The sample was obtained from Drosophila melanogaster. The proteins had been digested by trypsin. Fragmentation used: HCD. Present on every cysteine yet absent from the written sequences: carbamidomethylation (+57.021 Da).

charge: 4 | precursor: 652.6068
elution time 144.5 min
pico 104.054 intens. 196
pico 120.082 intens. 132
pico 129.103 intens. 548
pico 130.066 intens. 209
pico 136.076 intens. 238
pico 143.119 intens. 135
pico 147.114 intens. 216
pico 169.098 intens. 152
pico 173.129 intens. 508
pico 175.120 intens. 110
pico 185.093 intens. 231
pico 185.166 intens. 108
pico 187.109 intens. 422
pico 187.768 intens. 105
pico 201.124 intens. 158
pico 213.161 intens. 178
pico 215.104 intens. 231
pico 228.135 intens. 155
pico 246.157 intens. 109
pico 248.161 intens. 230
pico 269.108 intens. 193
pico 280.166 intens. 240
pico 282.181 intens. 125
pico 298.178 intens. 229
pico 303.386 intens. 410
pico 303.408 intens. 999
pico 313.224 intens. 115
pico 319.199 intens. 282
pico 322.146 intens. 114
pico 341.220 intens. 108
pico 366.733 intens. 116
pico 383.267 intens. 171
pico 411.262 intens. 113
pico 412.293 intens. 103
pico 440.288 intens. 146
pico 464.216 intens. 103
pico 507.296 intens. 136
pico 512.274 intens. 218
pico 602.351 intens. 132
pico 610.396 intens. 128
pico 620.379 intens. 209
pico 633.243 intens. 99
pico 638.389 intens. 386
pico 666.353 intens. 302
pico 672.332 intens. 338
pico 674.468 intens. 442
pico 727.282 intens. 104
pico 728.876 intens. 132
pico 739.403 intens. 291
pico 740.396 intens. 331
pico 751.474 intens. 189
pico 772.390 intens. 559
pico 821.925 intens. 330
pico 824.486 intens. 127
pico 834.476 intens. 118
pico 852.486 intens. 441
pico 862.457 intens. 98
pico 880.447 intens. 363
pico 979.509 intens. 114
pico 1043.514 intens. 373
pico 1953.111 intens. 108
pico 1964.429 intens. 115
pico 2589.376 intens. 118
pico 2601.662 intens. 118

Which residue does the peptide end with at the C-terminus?
Lysine, i.e. K.

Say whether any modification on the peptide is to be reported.
Yes. What should be reported: oxidation on M20.

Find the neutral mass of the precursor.
2606.398 Da, where the mass equals 4 times (m/z − 1.00728).

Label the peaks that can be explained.
772.390: y14++
129.103: y1-H2O
852.486: b9
187.109: a2
1043.514: y9
880.447: y8
672.332: y12++
740.396: y14-CH4SO++
821.925: y15++
666.353: y6
739.403: b8
319.199: y3
280.166: int. PSI-H2O
136.076: Y immonium
215.104: b2
248.161: y2
298.178: int. PSI
512.274: b5
147.114: y1
104.054: M immonium
383.267: int. GLIV
228.135: int. IGG
602.351: y6-CH4SO
728.876: y13++
824.486: a9
834.476: b9-H2O
979.509: y9-CH4SO
411.262: int. PSII
341.220: int. IIGG
464.216: int. GDKY

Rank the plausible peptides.
VDPSIIGGLIVSIGDKYVDM[+15.9949]SIATK - 0.99

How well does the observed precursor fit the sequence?
Since the calculated m/z is 652.6042, the error works out to +4.0 ppm.

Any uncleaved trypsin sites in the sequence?
1 missed: after K16.

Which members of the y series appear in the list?
y1, y2, y3, y6, y8, y9, y12, y13, y14 and y15.